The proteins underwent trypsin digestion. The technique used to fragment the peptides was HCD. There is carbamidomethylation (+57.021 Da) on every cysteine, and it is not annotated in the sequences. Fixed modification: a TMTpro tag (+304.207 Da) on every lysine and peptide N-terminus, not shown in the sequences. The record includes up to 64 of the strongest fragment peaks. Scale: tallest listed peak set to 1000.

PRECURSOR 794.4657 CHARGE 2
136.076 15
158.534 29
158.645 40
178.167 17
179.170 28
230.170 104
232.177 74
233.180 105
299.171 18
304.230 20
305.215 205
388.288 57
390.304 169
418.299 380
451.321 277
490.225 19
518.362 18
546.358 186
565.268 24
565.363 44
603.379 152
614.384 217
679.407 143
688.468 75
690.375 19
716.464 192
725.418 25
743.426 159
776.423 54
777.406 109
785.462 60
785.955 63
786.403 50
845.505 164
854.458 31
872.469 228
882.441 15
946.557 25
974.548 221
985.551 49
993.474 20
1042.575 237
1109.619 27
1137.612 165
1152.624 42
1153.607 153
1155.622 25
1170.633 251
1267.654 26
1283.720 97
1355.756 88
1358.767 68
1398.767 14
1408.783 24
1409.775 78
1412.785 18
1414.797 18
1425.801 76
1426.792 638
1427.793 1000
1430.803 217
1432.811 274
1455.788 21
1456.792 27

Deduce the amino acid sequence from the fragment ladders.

The neutral mass of the precursor (m/z 794.4657, 2+) is 1586.917 Da.

The y-ion series, read from the C-terminus, with a start of 19.018 (water plus a proton):
y1 451.321: +432.303 = K(+304.21)
y2 614.384: +163.063 = Y
y3 743.426: +129.042 = E
y4 872.469: +129.043 = E
y5 985.551: +113.082 = L/I
y6 1042.575: +57.024 = G
y7 1170.633: +128.058 = Q
Subtracting the last y ion from MH+: 417.29 = L/I with the terminal +304.21

Series: b; read from: N-terminus; start: a proton (1.007):
b1 418.299: +417.292 = L/I with the terminal +304.21
b2 546.358: +128.059 = Q
b3 603.379: +57.021 = G
b4 716.464: +113.085 = L/I
b5 845.505: +129.041 = E
b6 974.548: +129.043 = E
b7 1137.612: +163.064 = Y
Delta mass, final b ion to full peptide (MH+ minus water): 432.30 = K(+304.21)

Matched to IQGIEEYK, 1586.917 Da calc. The ladders do not distinguish L from I.

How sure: confident, 99%
Identified fragments:
451.321	y1
614.384	y2
743.426	y3
872.469	y4
985.551	y5
1042.575	y6
1170.633	y7
418.299	b1
546.358	b2
603.379	b3
716.464	b4
845.505	b5
974.548	b6
1137.612	b7
725.418	y3-H2O
854.458	y4-H2O
1152.624	y7-H2O
1153.607	y7-NH3
390.304	a1
518.362	a2
688.468	a4
946.557	a6
1109.619	a7
785.462	parent-H2O 2+
785.955	parent-NH3 2+
299.171	internal-QGI
136.076	imm. Y
305.215	intact tag